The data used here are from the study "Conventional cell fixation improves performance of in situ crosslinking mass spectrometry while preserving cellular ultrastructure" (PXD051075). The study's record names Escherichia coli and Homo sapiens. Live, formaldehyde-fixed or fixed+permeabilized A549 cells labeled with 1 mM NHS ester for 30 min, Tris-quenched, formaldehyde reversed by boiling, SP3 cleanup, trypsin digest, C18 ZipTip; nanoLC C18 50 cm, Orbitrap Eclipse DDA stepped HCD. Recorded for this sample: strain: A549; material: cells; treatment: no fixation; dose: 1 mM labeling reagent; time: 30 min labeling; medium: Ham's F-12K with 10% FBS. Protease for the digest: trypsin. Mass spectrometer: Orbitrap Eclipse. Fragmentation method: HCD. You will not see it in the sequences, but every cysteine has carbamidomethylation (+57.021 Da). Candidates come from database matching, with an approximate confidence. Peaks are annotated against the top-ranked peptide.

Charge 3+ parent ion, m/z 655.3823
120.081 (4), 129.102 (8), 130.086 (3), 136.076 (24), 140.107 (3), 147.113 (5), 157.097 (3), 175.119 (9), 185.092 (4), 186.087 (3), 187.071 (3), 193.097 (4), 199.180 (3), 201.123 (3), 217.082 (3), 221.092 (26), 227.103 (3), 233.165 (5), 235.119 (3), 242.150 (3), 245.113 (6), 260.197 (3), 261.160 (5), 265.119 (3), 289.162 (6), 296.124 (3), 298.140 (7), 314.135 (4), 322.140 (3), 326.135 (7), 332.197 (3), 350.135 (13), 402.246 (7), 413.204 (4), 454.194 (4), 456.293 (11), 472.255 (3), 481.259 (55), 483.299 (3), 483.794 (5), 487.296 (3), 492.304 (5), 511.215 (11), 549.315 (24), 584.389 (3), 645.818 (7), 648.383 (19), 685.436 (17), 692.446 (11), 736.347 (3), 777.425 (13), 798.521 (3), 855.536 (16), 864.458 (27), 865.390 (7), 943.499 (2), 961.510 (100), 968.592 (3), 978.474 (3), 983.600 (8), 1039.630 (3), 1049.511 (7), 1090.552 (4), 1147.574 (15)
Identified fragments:
  147.113 y(1)
  692.446 y(6)
  968.592 y(8)
  1039.630 y(9)
  242.150 b(2)
  129.102 y(1)-H2O
  130.086 y(1)-NH3
  136.076 imm Y
Rank 1: IQKEALGGQALYPHVLVK (90%)
Modified residues: none; Mass error: -0.2 ppm; Share of listed intensity explained: 10%; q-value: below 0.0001; Protein match: Heterogeneous nuclear ribonucleoprotein U-like protein 1 (HNRNPUL1, Q9BUJ2); Residues: 358-375; Order taken from the database: I1-Q2, K3-Q9, L11-Y12, P13-V17
Probably co-isolated: YGEPSEVFINR/2 at m/z 655.82, with y(1) 175.119, b(2) 221.092, y(2) 289.162, b(3) 350.135, y(3) 402.246, y(4) 549.315, y(5) 648.383, y(6) 777.425, y(7) 864.458, y(8) 961.510, y(9) 1090.552, y(10) 1147.574